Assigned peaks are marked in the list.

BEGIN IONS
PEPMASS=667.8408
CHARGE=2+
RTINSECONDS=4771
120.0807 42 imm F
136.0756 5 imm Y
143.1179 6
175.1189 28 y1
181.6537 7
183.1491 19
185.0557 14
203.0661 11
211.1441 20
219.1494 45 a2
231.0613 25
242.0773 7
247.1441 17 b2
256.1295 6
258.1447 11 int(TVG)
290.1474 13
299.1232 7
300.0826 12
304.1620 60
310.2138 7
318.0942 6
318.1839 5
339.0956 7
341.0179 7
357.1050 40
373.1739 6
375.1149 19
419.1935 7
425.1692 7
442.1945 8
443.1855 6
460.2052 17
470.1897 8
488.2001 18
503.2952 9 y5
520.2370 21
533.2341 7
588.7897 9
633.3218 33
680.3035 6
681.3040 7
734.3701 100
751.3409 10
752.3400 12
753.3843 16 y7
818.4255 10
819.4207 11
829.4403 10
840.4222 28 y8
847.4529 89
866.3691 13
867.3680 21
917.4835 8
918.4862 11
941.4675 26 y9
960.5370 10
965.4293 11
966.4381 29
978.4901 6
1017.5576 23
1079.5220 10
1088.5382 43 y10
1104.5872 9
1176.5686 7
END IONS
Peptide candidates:
1. FVFTSSYATVGR, 99%
Modifications: none
Calculated mass: 1333.6667 Da
Precursor error: +0.3 ppm
Bonds covered: 6 of 11
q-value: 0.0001
Organism: Mycobacterium tuberculosis
Measured neutral mass: 1333.667 Da
Apparently also in the isolation window: DDSGLLTLTDER [z=2] - b2 231.0613; y2 304.1620; b3 318.0942; b4 375.1149; b5 488.2001; y4 520.2370; y5 633.3218; y6 734.3701; y7 847.4529; y8 960.5370; y9 1017.5576; y10 1104.5872

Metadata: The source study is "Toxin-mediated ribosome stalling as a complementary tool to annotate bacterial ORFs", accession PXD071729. Sample organism: Mycobacterium tuberculosis H37Rv. The sample was digested using trypsin. The measurements were made on Orbitrap Eclipse.